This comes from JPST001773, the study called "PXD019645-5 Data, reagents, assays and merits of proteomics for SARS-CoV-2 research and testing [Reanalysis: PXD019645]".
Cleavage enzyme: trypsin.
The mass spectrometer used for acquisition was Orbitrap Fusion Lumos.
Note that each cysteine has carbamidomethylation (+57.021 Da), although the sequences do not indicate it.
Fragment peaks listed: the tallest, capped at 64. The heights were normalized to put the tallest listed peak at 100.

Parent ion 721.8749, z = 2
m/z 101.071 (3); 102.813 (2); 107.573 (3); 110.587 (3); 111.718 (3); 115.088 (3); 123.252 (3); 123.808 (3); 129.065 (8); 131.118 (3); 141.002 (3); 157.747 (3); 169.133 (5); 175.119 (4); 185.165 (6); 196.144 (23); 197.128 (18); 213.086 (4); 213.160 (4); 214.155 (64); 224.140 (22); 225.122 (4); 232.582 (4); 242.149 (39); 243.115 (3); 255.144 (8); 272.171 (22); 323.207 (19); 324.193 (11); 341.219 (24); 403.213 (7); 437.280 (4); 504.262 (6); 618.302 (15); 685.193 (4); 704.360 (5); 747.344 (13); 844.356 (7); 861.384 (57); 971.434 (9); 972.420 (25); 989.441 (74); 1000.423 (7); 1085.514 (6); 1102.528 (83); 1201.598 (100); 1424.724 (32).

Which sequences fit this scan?
QIVIQNENTMPR
Conf.: 99%
Other candidates: none in contention

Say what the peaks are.
y1 175.119 | y2 272.171 | y3 403.213 | y4 504.262 | y5 618.302 | y6 747.344 | y7 861.384 | y8 989.441 | y9 1102.528 | y10 1201.598 | b2 242.149 | b3 341.219 | y2-NH3 255.144 | y7-NH3 844.356 | y8-H2O 971.434 | y8-NH3 972.420 | b2-H2O 224.140 | b2-NH3 225.122 | b3-H2O 323.207 | b3-NH3 324.193 | a1 101.071 | a2 214.155 | internal IV-CO 185.165 | internal IV 213.160